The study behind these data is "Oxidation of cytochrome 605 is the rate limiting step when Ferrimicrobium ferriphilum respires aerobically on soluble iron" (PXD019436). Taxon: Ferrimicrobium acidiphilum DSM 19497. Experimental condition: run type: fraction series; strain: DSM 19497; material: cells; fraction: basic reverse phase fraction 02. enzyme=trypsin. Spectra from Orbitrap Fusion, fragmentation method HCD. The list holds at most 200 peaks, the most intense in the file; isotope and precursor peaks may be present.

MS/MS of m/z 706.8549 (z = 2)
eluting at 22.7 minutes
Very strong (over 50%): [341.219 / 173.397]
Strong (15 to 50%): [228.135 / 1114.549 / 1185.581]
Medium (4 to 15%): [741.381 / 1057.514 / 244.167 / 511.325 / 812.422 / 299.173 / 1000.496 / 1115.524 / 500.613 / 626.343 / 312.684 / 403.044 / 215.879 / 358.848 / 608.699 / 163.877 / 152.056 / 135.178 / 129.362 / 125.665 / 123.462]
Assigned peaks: y2 +PK (244.167) | y3 +P (341.219) | y5 +GI (511.325) | y6 +N(+0.98) (626.343) | y7 +N(+0.98) (741.381) | y8 +A (812.422) | y10 +ST (1000.496) | y11 +G (1057.514) | y12 +G (1114.549) | y13 +A (1185.581) | b2 +IN (228.135) | b3 +A (299.173)
Assignment: INAGGSTAN(+0.98)N(+0.98)GIPPK
ID confidence: 99%
Other candidates: nothing close
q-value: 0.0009; Protein: Peptidyl-prolyl cis-trans isomerase (cypB, A0A0D8FTG1); Observed mass: 1411.695 Da